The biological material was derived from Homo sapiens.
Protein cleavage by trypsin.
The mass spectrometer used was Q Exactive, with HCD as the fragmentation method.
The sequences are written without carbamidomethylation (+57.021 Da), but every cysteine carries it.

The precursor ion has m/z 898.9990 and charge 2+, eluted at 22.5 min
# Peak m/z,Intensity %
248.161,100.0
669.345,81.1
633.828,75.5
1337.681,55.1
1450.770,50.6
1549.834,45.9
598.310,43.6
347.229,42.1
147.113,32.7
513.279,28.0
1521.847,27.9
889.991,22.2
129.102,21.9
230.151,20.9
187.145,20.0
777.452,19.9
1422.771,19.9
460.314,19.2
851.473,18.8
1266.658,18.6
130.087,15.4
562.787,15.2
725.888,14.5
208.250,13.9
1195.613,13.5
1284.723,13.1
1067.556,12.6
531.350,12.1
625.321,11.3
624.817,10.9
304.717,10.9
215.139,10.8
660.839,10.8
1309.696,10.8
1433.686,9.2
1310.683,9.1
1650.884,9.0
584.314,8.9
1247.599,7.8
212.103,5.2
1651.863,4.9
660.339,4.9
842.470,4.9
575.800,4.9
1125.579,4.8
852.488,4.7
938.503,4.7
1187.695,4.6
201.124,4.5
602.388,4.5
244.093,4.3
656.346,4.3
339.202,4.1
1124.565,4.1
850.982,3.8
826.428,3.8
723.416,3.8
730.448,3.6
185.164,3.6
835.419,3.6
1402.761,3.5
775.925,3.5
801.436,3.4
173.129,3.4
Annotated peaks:
147.11	y1 +K
248.16	y2 +T
347.23	y3 +V
460.31	y4 +L
531.35	y5 +A
602.39	y6 +A
730.45	y8 +GA
1284.72	y13
777.45	y15²⁺ +LR
244.09	b3 +GGE
513.28	b5 +LR
723.42	b7 +PL
851.47	b8 +Q
938.50	b9 +S
1067.56	b10 +E
1124.57	b11 +G
562.79	b11²⁺
1195.61	b12 +A
598.31	b12²⁺
1266.66	b13 +A
633.83	b13²⁺
1337.68	b14 +A
669.35	b14²⁺
1450.77	b15 +L
725.89	b15²⁺
1549.83	b16 +V
1650.88	b17 +T
129.10	y1-H2O
130.09	y1-NH3
230.15	y2-H2O
842.47	y9-NH3
624.82	b13-H2O²⁺
625.32	b13-NH3²⁺
660.34	b14-H2O²⁺
660.84	b14-NH3²⁺
1309.70	a14
1422.77	a15
1521.85	a16
889.99	prec-H2O²⁺
173.13	int. VT-CO
201.12	int. VT
339.20	int. PLQ
Candidates:
* GGELRPLQSEGAAALVTK (very high)
Mods: none | Elemental formula: C77H133N23O26 | Calculated mass: 1795.9792 Da | Error: +2.4 ppm | Share of listed intensity explained: 86% | Bonds covered: 13 of 17 | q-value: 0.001 | From protein: Prolyl hydroxylase EGLN2 (EGLN2, Q96KS0) | Position in protein: 85-102 | Observed mass: 1795.983 Da | Specificity: one end was not made by the enzyme